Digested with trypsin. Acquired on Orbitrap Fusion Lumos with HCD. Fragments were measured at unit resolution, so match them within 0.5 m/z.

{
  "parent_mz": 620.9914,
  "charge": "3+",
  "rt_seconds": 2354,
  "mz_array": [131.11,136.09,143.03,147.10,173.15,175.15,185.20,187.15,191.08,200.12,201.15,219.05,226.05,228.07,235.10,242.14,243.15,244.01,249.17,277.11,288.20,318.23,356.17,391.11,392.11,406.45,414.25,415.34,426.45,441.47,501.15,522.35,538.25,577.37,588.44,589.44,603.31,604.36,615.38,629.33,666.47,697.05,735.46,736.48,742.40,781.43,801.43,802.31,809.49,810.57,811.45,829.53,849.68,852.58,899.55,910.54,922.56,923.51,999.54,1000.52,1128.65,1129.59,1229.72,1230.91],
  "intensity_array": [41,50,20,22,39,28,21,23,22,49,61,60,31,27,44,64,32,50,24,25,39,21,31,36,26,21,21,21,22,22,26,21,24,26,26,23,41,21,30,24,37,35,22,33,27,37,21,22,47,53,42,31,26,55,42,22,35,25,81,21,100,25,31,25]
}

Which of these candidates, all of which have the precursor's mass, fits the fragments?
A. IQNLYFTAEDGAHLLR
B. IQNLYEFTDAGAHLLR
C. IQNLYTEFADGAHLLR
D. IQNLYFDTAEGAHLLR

Answer C: IQNLYTEFADGAHLLR.

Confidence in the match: 99%
Ions assigned:
m/z 1128.65: y10
m/z 999.54: y9
m/z 242.14: b2
m/z 201.15: y3²⁺
m/z 852.58: y8
m/z 810.57: y14²⁺
m/z 136.09: Y immonium
m/z 288.20: y2
m/z 666.47: y6
m/z 781.43: y7
m/z 697.05: y12²⁺
m/z 356.17: b3
m/z 1229.72: y11
m/z 175.15: y1
m/z 1129.59: y10 M+1
m/z 1230.91: y11 M+1
m/z 538.25: y4
m/z 1000.52: y9 M+1
m/z 801.43: y14-H2O²⁺